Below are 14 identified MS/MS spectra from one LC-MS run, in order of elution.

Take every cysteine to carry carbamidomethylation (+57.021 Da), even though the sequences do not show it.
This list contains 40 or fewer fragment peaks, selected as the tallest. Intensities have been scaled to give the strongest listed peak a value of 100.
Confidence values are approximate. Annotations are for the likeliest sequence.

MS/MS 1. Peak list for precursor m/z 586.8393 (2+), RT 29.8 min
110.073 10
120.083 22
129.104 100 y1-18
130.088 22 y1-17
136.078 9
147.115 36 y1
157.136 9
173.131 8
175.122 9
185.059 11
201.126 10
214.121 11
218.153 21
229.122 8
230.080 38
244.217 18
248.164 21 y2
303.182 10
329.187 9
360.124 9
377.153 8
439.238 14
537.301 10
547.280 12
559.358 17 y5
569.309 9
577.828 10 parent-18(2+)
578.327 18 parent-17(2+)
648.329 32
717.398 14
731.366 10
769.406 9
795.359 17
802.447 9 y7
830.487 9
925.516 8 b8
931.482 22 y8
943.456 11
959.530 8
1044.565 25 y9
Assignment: KLENEPTLTK (strong)
Modified residues: none | Share of listed intensity explained: 43% | Precursor neutral mass: 1171.664 Da

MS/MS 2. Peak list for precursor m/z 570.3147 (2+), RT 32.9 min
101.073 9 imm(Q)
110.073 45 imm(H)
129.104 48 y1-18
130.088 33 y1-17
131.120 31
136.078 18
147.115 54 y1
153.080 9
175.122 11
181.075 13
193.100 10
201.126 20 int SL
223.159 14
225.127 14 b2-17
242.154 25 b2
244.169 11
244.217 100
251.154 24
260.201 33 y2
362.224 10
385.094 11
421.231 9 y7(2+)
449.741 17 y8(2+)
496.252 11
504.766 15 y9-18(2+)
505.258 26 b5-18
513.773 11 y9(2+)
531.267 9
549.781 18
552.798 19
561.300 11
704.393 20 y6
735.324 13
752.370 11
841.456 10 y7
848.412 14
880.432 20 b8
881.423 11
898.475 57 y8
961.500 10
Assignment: LQGHSLDELK (very strong)
Modified residues: none | Share of listed intensity explained: 55% | Precursor neutral mass: 1138.615 Da

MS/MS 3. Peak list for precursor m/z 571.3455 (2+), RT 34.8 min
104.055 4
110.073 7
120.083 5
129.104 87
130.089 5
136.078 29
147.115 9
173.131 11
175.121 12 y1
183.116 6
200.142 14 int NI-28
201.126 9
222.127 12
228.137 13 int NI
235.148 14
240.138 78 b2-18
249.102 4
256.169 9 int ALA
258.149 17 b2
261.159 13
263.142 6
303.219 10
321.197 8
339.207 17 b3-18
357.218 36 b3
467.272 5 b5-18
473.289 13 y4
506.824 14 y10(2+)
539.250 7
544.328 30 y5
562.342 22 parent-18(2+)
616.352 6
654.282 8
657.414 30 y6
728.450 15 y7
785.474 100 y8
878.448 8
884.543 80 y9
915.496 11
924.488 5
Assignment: EKVGALAANIR (very strong)
Modified residues: none | Share of listed intensity explained: 64% | Precursor neutral mass: 1140.676 Da

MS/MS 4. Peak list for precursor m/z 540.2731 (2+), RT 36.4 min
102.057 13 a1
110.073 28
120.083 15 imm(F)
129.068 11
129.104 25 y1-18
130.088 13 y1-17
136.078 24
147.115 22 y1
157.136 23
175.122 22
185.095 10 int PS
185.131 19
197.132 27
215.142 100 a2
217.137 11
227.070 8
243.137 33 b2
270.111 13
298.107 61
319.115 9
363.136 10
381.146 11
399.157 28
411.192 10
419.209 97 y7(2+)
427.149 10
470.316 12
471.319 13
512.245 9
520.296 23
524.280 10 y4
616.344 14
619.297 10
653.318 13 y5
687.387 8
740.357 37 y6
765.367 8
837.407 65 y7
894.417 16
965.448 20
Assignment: EIPSETFEK (very strong)
Modified residues: none | Share of listed intensity explained: 50% | Precursor neutral mass: 1078.532 Da

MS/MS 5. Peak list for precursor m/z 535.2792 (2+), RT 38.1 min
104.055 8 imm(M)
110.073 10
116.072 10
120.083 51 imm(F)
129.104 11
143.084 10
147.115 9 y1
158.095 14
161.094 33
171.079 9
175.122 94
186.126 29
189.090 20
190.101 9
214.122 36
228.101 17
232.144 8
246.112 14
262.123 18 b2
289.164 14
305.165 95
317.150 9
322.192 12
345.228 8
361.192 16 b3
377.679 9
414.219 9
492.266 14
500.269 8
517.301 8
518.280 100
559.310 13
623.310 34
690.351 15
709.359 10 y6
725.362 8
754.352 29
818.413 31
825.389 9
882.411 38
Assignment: FNVNTM(+15.99)LSK (strong)
Modified residues: oxidation on M6 | Share of listed intensity explained: 12% | Precursor neutral mass: 1068.544 Da

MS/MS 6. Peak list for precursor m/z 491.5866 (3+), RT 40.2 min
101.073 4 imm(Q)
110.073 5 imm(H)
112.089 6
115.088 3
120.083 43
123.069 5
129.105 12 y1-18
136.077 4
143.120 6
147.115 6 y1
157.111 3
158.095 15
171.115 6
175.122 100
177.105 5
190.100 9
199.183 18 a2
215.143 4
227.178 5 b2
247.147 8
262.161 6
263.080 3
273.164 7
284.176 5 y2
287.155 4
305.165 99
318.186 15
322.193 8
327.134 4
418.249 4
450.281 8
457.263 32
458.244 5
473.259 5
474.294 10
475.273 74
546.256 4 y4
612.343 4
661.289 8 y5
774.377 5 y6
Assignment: LIESQQLDMMHK (strong)
Modified residues: none | Share of listed intensity explained: 13% | Precursor neutral mass: 1471.738 Da

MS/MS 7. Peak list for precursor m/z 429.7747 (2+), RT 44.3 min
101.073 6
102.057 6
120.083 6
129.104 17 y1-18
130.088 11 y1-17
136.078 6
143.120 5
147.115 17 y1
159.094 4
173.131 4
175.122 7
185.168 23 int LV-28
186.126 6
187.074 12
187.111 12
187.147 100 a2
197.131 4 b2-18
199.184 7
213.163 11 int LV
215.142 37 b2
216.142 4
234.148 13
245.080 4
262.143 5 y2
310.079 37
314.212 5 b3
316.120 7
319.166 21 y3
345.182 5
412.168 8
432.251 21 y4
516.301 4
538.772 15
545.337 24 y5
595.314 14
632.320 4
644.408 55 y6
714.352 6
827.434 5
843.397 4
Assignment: TLVLIGDK (very strong)
Modified residues: none | Share of listed intensity explained: 62% | Precursor neutral mass: 857.535 Da

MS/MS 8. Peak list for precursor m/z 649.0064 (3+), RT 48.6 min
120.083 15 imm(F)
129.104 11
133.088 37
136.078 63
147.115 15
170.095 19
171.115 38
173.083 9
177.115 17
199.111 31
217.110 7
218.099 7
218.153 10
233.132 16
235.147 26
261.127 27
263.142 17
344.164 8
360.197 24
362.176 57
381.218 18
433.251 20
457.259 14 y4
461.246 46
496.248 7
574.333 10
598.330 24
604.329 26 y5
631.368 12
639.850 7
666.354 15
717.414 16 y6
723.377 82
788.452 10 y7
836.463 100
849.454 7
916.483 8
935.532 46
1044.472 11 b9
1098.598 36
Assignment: LNESREEEGLALFANPR (strong)
Modified residues: none | Share of listed intensity explained: 9% | Precursor neutral mass: 1943.997 Da
Probably mixed in: TPYVIGGLDYAK, charge 2, m/z 648.85; its peaks: y1 at 147.12; b2 at 199.11; y2 at 218.15; b3 at 362.18; y3 at 381.22; b4 at 461.25; y4 at 496.25; b5 at 574.33; y6 at 666.35; y7 at 723.38; y8 at 836.46; y9 at 935.53; y10 at 1098.60

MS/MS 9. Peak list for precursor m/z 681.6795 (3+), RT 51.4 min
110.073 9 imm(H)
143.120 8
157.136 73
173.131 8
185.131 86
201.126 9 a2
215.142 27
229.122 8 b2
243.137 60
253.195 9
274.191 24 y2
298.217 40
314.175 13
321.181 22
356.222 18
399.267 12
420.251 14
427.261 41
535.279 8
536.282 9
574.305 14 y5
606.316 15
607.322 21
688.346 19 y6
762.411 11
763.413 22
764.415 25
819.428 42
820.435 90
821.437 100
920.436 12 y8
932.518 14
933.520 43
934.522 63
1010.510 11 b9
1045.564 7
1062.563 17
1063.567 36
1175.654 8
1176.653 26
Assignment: IDDTIHPFAITMNQGDVR (strong)
Modified residues: none | Share of listed intensity explained: 10% | Precursor neutral mass: 2042.017 Da

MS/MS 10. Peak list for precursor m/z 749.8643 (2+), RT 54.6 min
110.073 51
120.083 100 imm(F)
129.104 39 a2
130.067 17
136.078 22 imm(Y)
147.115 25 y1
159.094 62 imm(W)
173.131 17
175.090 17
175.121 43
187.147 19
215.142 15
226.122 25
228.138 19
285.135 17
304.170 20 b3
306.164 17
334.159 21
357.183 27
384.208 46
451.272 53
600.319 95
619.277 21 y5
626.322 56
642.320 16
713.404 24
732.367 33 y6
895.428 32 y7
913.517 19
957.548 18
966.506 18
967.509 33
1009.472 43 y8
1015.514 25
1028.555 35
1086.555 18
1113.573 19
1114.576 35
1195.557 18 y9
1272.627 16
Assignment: GVFWNYLDDNQK (very strong)
Modified residues: none | Share of listed intensity explained: 33% | Precursor neutral mass: 1497.714 Da

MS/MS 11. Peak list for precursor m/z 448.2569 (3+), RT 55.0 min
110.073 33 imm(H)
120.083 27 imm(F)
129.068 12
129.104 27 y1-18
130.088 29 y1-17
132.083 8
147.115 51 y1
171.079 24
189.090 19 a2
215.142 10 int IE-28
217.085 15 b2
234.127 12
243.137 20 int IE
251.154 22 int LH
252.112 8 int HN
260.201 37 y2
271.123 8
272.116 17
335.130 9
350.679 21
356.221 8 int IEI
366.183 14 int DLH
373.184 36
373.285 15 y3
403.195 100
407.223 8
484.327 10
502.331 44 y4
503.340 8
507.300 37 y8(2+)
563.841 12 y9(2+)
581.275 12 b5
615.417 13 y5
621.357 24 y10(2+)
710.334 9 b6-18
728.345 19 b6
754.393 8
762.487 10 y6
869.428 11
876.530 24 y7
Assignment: TDLHNFIEIIK (very strong)
Modified residues: none | Share of listed intensity explained: 65% | Precursor neutral mass: 1341.749 Da

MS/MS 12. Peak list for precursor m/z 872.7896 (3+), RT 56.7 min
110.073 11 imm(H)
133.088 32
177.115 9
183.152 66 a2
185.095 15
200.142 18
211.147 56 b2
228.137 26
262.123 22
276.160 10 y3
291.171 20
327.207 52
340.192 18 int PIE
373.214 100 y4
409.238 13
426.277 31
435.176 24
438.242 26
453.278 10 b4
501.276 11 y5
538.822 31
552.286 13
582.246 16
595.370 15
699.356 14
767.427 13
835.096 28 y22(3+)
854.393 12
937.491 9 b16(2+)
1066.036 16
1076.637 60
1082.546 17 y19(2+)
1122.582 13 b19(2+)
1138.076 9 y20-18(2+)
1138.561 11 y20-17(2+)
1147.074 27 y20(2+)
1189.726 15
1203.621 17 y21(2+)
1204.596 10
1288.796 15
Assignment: IPIEGLLNYHDSYTEKLEQPSGL (strong)
Modified residues: none | Share of listed intensity explained: 44% | Precursor neutral mass: 2615.347 Da

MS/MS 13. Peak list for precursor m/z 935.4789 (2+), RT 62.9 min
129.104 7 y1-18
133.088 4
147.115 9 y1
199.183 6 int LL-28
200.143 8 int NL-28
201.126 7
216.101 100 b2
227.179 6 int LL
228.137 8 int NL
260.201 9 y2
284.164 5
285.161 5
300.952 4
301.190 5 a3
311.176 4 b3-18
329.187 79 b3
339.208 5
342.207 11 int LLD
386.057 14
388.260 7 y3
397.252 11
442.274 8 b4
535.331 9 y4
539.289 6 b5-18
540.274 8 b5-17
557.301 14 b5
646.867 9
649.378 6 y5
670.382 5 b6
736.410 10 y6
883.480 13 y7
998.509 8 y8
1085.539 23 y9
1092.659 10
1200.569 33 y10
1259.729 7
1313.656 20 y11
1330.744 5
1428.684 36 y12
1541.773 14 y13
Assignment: TNLLDLDSDFSNFQLK (very strong)
Modified residues: none | Share of listed intensity explained: 85% | Precursor neutral mass: 1868.943 Da

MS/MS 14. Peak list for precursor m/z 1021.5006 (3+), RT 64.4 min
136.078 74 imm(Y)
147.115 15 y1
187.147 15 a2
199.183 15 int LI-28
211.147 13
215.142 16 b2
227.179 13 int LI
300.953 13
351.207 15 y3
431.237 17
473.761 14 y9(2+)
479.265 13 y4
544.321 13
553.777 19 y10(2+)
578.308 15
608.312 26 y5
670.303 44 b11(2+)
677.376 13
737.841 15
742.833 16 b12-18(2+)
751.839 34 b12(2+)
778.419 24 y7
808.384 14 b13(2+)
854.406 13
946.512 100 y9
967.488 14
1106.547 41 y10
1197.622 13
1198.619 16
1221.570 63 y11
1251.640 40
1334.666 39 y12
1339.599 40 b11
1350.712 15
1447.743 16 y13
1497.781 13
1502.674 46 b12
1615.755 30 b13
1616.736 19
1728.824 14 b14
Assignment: TLIDSMREDYDYIILDCPAGIEQGFK (very strong)
Modified residues: only the fixed ones | Share of listed intensity explained: 76% | Precursor neutral mass: 3061.480 Da
Probably mixed in: IPVYAFVGQVLAYDEQTK, charge 2, m/z 1021.05; its peaks: b2 at 211.15; b5 at 544.32; y7 at 854.41; y8 at 967.49; y11 at 1251.64; y12 at 1350.71; y13 at 1497.78

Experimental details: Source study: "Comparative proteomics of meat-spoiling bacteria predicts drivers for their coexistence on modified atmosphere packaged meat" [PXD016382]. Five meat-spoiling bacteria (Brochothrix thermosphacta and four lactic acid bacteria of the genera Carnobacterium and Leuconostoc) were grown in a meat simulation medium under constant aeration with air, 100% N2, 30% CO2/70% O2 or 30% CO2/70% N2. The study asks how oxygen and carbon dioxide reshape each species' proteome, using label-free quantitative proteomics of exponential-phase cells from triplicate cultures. Sample conditions: material: bacterial cells; medium: meat simulation medium; time: exponential growth phase. Protein cleavage by trypsin. Acquisition details: instrument Q Exactive HF-X, fragmentation HCD.